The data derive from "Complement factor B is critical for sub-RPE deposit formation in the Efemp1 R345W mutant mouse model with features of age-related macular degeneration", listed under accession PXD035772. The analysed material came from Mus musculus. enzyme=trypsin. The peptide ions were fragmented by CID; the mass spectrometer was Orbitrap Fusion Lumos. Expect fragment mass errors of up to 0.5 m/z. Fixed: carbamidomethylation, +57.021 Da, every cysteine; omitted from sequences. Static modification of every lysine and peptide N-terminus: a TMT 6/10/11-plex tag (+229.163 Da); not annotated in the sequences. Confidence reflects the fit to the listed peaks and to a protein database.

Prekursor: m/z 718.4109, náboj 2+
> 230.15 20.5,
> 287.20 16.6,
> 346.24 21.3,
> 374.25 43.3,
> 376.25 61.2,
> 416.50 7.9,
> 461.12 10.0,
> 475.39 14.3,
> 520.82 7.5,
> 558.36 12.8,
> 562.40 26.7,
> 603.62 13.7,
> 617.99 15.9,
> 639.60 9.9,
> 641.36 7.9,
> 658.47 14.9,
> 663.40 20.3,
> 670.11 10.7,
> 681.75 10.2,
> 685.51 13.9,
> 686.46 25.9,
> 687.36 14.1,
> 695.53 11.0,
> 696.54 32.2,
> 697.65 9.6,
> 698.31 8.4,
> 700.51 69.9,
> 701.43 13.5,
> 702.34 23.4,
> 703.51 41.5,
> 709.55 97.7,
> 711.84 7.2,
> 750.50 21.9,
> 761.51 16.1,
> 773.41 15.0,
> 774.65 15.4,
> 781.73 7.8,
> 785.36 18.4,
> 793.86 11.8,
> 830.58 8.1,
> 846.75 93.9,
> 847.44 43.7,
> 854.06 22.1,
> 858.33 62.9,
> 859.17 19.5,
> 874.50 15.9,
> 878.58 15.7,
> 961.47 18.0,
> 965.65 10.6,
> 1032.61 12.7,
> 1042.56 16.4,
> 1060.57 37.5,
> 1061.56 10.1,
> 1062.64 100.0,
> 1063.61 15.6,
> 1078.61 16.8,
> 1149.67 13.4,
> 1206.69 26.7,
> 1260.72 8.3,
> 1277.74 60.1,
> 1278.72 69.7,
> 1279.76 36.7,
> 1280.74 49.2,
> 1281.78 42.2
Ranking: {"GSPSQSTSVK": "very high, 99%"}
Modified residues: only the fixed ones
Calculated mass: 1434.8084 Da
Mass error: -0.8 ppm
Share of listed intensity explained: 40%
Bonds covered: 9 of 9
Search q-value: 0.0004
Organism: Mus musculus
Measured neutral mass: 1434.807 Da
Explained peaks:
> 230.15 20.5 unknown,
> 287.20 16.6 b1,
> 346.24 21.3 a2,
> 374.25 43.3 b2,
> 376.25 61.2 y1,
> 416.50 7.9 unknown,
> 461.12 10.0 unknown,
> 475.39 14.3 y2,
> 520.82 7.5 unknown,
> 558.36 12.8 b4,
> 562.40 26.7 y3,
> 603.62 13.7 unknown,
> 617.99 15.9 unknown,
> 639.60 9.9 unknown,
> 641.36 7.9 unknown,
> 658.47 14.9 unknown,
> 663.40 20.3 y4,
> 670.11 10.7 unknown,
> 681.75 10.2 unknown,
> 685.51 13.9 unknown,
> 686.46 25.9 b5,
> 687.36 14.1 b5+i,
> 695.53 11.0 unknown,
> 696.54 32.2 unknown,
> 697.65 9.6 unknown,
> 698.31 8.4 unknown,
> 700.51 69.9 unknown,
> 701.43 13.5 unknown,
> 702.34 23.4 unknown,
> 703.51 41.5 unknown,
> 709.55 97.7 p-H2O^2,
> 711.84 7.2 unknown,
> 750.50 21.9 y5,
> 761.51 16.1 unknown,
> 773.41 15.0 b6,
> 774.65 15.4 unknown,
> 781.73 7.8 unknown,
> 785.36 18.4 unknown,
> 793.86 11.8 unknown,
> 830.58 8.1 unknown,
> 846.75 93.9 unknown,
> 847.44 43.7 unknown,
> 854.06 22.1 unknown,
> 858.33 62.9 unknown,
> 859.17 19.5 unknown,
> 874.50 15.9 b7,
> 878.58 15.7 y6,
> 961.47 18.0 b8,
> 965.65 10.6 y7,
> 1032.61 12.7 a9,
> 1042.56 16.4 b9-H2O,
> 1060.57 37.5 b9,
> 1061.56 10.1 b9+i,
> 1062.64 100.0 y8,
> 1063.61 15.6 y8+i,
> 1078.61 16.8 unknown,
> 1149.67 13.4 y9,
> 1206.69 26.7 unknown,
> 1260.72 8.3 unknown,
> 1277.74 60.1 unknown,
> 1278.72 69.7 unknown,
> 1279.76 36.7 unknown,
> 1280.74 49.2 unknown,
> 1281.78 42.2 unknown